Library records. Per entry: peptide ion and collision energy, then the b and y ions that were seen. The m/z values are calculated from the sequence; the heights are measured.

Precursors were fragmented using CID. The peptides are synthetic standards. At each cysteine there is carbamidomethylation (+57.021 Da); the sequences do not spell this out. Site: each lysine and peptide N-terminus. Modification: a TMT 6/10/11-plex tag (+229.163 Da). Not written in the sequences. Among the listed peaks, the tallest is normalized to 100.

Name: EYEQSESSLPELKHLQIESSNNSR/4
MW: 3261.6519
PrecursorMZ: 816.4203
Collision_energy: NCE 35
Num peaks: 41
359.213 1 b1
490.237 1 y4
522.276 3 b2
577.269 1 y5
642.818 2 y11²⁺
651.319 6 b3
661.027 19 y15³⁺
664.301 4 y6
698.722 4 y16³⁺
706.037 2 b14³⁺
727.732 2 y17³⁺
743.732 5 b15³⁺
756.743 6 y18³⁺
779.377 10 b4
786.418 6 b16³⁺
793.344 5 y7
821.447 1 y12²⁺
824.112 2 b17³⁺
866.409 5 b5
867.127 7 b18³⁺
877.989 5 y13²⁺
896.137 1 b19³⁺
906.428 7 y8
942.510 3 y14²⁺
963.162 1 b21³⁺
990.022 6 b13²⁺
991.037 100 y15²⁺
995.452 4 b6
1001.177 1 b22³⁺
1030.187 2 b23³⁺
1034.486 9 y9
1047.579 5 y16²⁺
1058.552 3 b14²⁺
1082.484 2 b7
1091.095 5 y17²⁺
1134.611 8 y18²⁺
1147.570 3 y10
1169.516 4 b8
1199.132 2 y19²⁺
1282.600 4 b9
1284.629 2 y11

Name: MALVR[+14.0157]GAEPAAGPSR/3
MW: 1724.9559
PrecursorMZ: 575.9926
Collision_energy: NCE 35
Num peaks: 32
175.119 4 y1
180.106 5 y3²⁺
328.180 8 y7²⁺
359.204 5 y3
361.211 5 b1
407.762 16 b5²⁺
416.225 6 y4
428.220 7 y9²⁺
432.248 7 b2
436.273 4 b6²⁺
456.730 3 y10²⁺
471.791 8 b7²⁺
487.262 11 y5
536.313 66 b8²⁺
541.789 6 y11²⁺
545.332 26 b3
558.299 31 y6
584.839 5 b9²⁺
591.323 3 y12²⁺
620.358 27 b10²⁺
644.400 19 b4
647.865 7 y13²⁺
655.352 100 y7
683.383 16 y14²⁺
684.387 64 b12²⁺
732.913 3 b13²⁺
776.429 19 b14²⁺
784.395 44 y8
814.517 2 b5
855.432 7 y9
912.453 19 y10
1071.618 3 b8

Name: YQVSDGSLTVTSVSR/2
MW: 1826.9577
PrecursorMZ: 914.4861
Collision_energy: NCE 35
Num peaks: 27
361.219 1 y3
393.234 16 b1
431.753 1 y8²⁺
448.251 3 y4
475.269 2 y9²⁺
521.292 30 b2
549.299 7 y5
620.361 21 b3
648.367 4 y6
707.393 9 b4
749.415 8 y7
822.419 89 b5
862.499 5 y8
879.441 5 b6
949.531 5 y9
966.473 8 b7
1006.553 100 y10
1079.557 8 b8
1121.580 8 y11
1180.605 6 b9
1208.612 34 y12
1279.673 5 b10
1307.680 19 y13
1380.721 4 b11
1435.739 15 y14
1566.821 1 b13
1653.853 6 b14

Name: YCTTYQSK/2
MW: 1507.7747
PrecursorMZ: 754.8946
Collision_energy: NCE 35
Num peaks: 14
376.276 33 y1
393.234 40 b1
463.308 65 y2
478.766 1 y6²⁺
553.264 29 b2
558.781 2 y7²⁺
591.366 43 y3
654.312 35 b3
855.477 43 y5
918.423 37 b5
956.525 49 y6
1046.481 39 b6
1116.556 100 y7
1133.513 24 b7

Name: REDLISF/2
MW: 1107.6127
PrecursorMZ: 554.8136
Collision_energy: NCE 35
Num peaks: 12
166.086 8 y1
253.118 35 y2
372.216 65 b4²⁺
386.271 6 b1
428.758 62 b5²⁺
472.274 100 b6²⁺
479.286 4 y4
515.314 8 b2
630.341 29 b3
743.425 13 b4
856.509 40 b5
943.541 6 b6

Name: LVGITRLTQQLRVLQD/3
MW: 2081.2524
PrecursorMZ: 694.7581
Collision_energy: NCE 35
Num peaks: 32
262.103 4 y2
315.682 13 y5²⁺
343.254 29 b1
435.292 11 b6²⁺
436.253 16 y7²⁺
442.323 20 b2
491.834 4 b7²⁺
499.344 24 b3
500.283 9 y8²⁺
542.358 16 b8²⁺
550.807 7 y9²⁺
606.387 22 b9²⁺
612.428 42 b4
630.357 24 y5
670.417 49 b10²⁺
713.476 22 b5
726.959 18 b11²⁺
735.923 9 y12²⁺
743.441 16 y6
792.465 7 y13²⁺
805.009 13 b12²⁺
820.976 24 y14²⁺
854.543 11 b13²⁺
869.577 9 b6
870.510 56 y15²⁺
871.500 100 y7
911.085 4 b14²⁺
982.661 11 b7
999.558 11 y8
1083.709 4 b8
1100.606 16 y9
1213.690 16 y10

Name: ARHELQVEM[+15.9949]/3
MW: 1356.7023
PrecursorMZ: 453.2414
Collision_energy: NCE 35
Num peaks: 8
166.053 16 y1
295.096 5 y2
362.209 1 b4²⁺
394.164 2 y3
418.751 5 b5²⁺
482.780 17 b6²⁺
532.314 41 b7²⁺
596.835 100 b8²⁺

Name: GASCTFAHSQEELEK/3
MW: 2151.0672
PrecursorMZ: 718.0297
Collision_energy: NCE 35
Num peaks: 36
287.192 1 b1
358.229 4 b2
374.226 26 y4²⁺
376.276 43 y1
445.261 8 b3
502.777 3 y6²⁺
505.318 43 y2
531.255 52 b8²⁺
546.293 3 y7²⁺
574.771 47 b9²⁺
605.291 28 b4
614.822 32 y8²⁺
618.402 42 y3
638.801 41 b10²⁺
650.341 12 y9²⁺
703.322 72 b11²⁺
706.339 86 b5
723.875 6 y10²⁺
747.445 47 y4
767.843 77 b12²⁺
774.399 3 y11²⁺
824.385 45 b13²⁺
853.408 29 b6
854.414 19 y12²⁺
876.488 41 y5
888.907 23 b14²⁺
897.930 4 y13²⁺
924.445 100 b7
933.449 3 y14²⁺
1004.546 26 y6
1061.504 12 b8
1091.578 58 y7
1148.536 2 b9
1228.637 6 y8
1276.594 4 b10
1299.674 2 y9

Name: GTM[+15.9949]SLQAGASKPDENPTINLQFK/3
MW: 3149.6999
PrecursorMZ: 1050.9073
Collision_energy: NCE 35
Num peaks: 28
376.276 1 y1
523.344 2 y2
651.403 2 y3
753.921 4 b11²⁺
764.487 1 y4
859.961 8 b13²⁺
863.449 1 b6
878.530 5 y5
924.482 3 b14²⁺
934.487 1 b7
981.504 5 b15²⁺
991.508 2 b8
1001.572 2 y13²⁺
1030.030 100 b16²⁺
1080.607 2 y15²⁺
1109.118 3 y16²⁺
1137.096 1 b18²⁺
1144.636 3 y17²⁺
1189.714 6 y8
1194.117 2 b19²⁺
1208.665 2 y18²⁺
1250.660 2 b20²⁺
1303.757 3 y9
1308.724 1 y20²⁺
1314.689 2 b21²⁺
1388.223 1 b22²⁺
1432.800 7 y10
1644.879 4 y12

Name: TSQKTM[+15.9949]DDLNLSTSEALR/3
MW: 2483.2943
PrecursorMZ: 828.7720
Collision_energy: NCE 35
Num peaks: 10
633.842 80 b7²⁺
691.355 60 b8²⁺
763.394 40 y7
861.461 20 b11²⁺
990.521 20 y9
1063.538 20 b15²⁺
1099.057 20 b16²⁺
1103.605 100 y10
1155.599 20 b17²⁺
1218.632 60 y11